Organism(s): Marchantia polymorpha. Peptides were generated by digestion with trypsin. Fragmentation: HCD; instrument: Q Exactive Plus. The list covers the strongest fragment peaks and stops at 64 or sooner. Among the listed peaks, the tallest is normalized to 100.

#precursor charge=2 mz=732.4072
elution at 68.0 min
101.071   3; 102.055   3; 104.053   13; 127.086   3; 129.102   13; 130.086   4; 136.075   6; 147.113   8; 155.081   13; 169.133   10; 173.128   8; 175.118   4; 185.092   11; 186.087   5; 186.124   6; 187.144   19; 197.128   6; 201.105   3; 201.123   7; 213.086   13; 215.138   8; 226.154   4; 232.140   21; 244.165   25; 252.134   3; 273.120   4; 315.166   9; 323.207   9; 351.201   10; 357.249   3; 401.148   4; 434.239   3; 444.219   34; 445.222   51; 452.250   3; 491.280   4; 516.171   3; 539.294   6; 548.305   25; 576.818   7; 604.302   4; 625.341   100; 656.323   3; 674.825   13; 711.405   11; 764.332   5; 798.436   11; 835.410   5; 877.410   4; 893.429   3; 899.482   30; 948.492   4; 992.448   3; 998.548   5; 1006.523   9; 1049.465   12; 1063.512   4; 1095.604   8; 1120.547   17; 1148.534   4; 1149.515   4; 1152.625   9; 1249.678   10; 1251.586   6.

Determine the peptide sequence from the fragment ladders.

Precursor at m/z 732.4072 and 2+, hence neutral mass 1462.800 Da.

y ions read from the C-terminal end; the starting point is water plus a proton (19.018):
y1 147.113: +128.095 = K
y2 244.165: +97.052 = P
y3 357.249: +113.084 = L/I
y? 711.405: +354.156 = unidentified residues
y? 798.436: +87.031 = S
y? 899.482: +101.046 = T
y? 998.548: +99.066 = V
y? 1095.604: +97.056 = P
y? 1152.625: +57.021 = G
y? 1249.678: +97.053 = P
Interval from the last y ion to the full peptide (MH+): 214.13 = perhaps L/I + T (order unknown)

The steps fix [214.13]PGPVTS[354.156]LPK, where a mass stands for residues that they leave open. L stands for leucine or isoleucine, which have the same mass.

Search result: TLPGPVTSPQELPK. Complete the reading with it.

214.13 = TL (calculated 214.132)
354.156 = PQE (calculated 354.154)
Its calculated mass is 1462.803 Da, and the precursor gives 1462.800.

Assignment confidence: high
Annotated peaks: imm. Q = 101.071; imm. E = 102.055; int PG-CO = 127.086; y1-H2O = 129.102; y1-NH3 = 130.086; y1 = 147.113; int PG = 155.081; int VT-CO = 173.128; int SP = 185.092; a2 = 187.144; b2-H2O = 197.128; int VT = 201.123; b2 = 215.138; y2-H2O = 226.154; y2 = 244.165; int PGP = 252.134; b4-H2O = 351.201; y3 = 357.249; int PGPVT = 452.250; y10-H2O++ = 539.294; y10++ = 548.305; y11++ = 576.818; y12++ = 625.341; y6 = 711.405; y7 = 798.436; y8 = 899.482; y9 = 998.548; y10 = 1095.604; y11 = 1152.625; y12 = 1249.678